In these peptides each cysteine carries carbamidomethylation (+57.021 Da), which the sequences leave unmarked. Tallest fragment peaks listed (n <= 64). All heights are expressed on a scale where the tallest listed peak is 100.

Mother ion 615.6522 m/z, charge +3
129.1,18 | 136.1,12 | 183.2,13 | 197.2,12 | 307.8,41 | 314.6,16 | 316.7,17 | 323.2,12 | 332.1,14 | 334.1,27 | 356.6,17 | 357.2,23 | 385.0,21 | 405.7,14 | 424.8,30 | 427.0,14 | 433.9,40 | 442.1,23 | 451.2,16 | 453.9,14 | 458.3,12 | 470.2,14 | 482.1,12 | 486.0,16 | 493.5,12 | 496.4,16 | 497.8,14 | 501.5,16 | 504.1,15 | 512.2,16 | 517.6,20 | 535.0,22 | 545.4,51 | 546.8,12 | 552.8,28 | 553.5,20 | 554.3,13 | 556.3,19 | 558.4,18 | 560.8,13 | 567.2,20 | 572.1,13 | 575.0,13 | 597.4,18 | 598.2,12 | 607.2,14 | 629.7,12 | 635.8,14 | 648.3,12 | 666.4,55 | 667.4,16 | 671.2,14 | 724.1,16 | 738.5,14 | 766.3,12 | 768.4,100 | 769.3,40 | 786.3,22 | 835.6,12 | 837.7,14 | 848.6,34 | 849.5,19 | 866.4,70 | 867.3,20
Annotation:
* 545.4 = y5
* 769.3 = y7
* 866.4 = y8
* 666.4 = b7
* 433.9 = b9^2+
* 307.8 = y6-98^2+
* 768.4 = y8-98
* 667.4 = b7 iso1
* 867.3 = y8 iso1
Peptide: HTSVAGLVTIPGS(+79.97)PTTAR
Confidence: 95%
Formula: C76H130N23O28P; Precursor mass error: +8.4 ppm; Explained intensity: 32%; Bonds covered: 5 of 17; Organism: Saccharomyces cerevisiae; Neutral mass: 1843.935 Da

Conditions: Sample: Saccharomyces cerevisiae. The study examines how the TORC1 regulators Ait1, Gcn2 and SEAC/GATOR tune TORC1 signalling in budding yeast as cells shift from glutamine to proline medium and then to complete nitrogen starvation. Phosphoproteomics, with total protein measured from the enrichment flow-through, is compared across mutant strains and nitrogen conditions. The peptides come from proteins digested with trypsin. MS/MS acquired on Orbitrap Fusion Lumos. The fragment scans are low resolution (about ±0.5 m/z).